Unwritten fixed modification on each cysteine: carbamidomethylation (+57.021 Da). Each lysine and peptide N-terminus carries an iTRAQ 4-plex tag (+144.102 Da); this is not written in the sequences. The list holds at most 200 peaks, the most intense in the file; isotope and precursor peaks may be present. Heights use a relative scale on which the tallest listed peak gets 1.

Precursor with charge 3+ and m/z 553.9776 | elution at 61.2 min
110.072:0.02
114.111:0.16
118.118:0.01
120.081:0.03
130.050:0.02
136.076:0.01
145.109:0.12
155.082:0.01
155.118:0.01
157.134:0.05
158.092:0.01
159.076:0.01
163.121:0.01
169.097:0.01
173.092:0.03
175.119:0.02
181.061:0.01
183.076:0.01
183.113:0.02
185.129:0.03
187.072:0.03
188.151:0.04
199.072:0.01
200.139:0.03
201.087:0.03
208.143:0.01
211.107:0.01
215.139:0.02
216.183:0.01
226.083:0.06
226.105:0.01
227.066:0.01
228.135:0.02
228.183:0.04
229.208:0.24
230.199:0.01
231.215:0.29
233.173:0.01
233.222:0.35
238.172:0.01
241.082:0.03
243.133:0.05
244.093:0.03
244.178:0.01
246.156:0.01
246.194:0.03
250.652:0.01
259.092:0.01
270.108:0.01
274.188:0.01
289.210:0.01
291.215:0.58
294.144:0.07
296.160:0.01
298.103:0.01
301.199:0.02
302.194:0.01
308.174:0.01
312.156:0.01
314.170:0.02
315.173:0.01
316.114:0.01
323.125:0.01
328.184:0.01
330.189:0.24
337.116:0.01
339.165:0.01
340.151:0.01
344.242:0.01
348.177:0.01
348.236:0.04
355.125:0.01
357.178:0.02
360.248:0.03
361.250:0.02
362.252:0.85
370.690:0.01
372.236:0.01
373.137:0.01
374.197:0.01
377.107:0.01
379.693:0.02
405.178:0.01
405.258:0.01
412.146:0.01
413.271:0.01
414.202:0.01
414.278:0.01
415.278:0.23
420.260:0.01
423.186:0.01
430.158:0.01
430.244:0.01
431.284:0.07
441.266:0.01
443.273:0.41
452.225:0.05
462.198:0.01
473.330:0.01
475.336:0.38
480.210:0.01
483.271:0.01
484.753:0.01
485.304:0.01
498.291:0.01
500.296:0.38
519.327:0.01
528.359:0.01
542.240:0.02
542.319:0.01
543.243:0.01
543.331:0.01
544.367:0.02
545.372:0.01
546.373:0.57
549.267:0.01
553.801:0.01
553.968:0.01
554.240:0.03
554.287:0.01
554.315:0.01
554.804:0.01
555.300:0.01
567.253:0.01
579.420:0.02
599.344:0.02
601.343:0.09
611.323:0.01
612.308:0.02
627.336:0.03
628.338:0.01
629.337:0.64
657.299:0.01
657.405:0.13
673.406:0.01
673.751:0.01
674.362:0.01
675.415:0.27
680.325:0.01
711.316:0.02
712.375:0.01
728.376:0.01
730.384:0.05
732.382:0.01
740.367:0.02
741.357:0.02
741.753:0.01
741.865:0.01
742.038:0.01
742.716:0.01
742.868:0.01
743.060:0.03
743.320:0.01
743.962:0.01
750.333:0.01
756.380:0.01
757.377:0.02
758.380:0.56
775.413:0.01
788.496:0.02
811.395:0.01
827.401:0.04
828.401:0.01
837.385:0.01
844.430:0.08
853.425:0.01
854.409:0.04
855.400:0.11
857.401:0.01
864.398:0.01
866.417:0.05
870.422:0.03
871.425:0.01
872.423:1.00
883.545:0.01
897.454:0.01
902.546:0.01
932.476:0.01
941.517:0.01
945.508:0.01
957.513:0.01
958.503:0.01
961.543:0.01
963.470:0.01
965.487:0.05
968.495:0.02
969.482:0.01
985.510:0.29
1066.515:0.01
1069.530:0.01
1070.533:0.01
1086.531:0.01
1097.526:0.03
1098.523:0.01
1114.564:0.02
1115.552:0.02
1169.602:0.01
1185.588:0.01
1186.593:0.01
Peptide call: ANLGEENLEALAK
Confidence in the match: confident
Other contenders: nothing close
PTMs: only the fixed ones | Theoretical neutral mass: 1658.9083 Da | Mass error: +1.6 ppm | Intensity explained: 76% | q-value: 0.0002 | From protein: Formate--tetrahydrofolate ligase (fhs, Q5FAG1) | Observed mass: 1658.911 Da
Ion assignments:
y1: 291.22
y2: 362.25
y3: 475.34
y3++: 238.17
y4: 546.37
y5: 675.42
y6: 788.50
y7: 902.55
b2: 330.19
b3: 443.27
b4: 500.30
b5: 629.34
b6: 758.38
b7: 872.42
b8: 985.51
b10: 1185.59
y1-NH3: 274.19
y2-H2O: 344.24
y4-H2O: 528.36
y5-H2O: 657.41
b4-NH3: 483.27
b5-H2O: 611.32
b5-NH3: 612.31
b6-H2O: 740.37
b6-NH3: 741.36
b7-H2O: 854.41
b7-NH3: 855.40
b9-NH3: 1097.53
a1: 188.15
a2: 302.19
a3: 415.28
a5: 601.34
a6: 730.38
a7: 844.43
a8: 957.51
int. AL-CO: 157.13
int. GE-CO: 159.08
int. EA-CO: 173.09
int. EA-H2O: 183.08
int. AL: 185.13
int. GE: 187.07
int. NL-CO: 200.14
int. EA: 201.09
int. LE-CO: 215.14
int. EN-H2O: 226.08
int. NL: 228.14
int. EE-H2O: 241.08
int. LE: 243.13
int. EN: 244.09
int. EE: 259.09
int. LEA-H2O: 296.16
int. GEE-H2O: 298.10
int. LEA: 314.17
int. GEE: 316.11
int. ENL-H2O: 339.17
int. EEN-H2O: 355.13
int. ENL: 357.18
int. EEN: 373.14
int. GEEN: 430.16
intact tag: 145.11
tag reporter: 114.11
int. LEA M+1: 315.17
b9-NH3 M+1: 1098.52
b10 M+1: 1186.59

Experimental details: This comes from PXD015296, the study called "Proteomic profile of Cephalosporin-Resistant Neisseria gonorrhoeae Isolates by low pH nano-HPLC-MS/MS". Sample from Neisseria gonorrhoeae. The sample: material: cells; medium: GC agar; time: 20 h growth; extract: whole-cell lysate, tryptic peptides; itraq channels: reference strain ATCC 49226 (114) and three cephalosporin-resistant clinical isolates (115, 116, 117). Enzyme: trypsin. Measured on Q Exactive.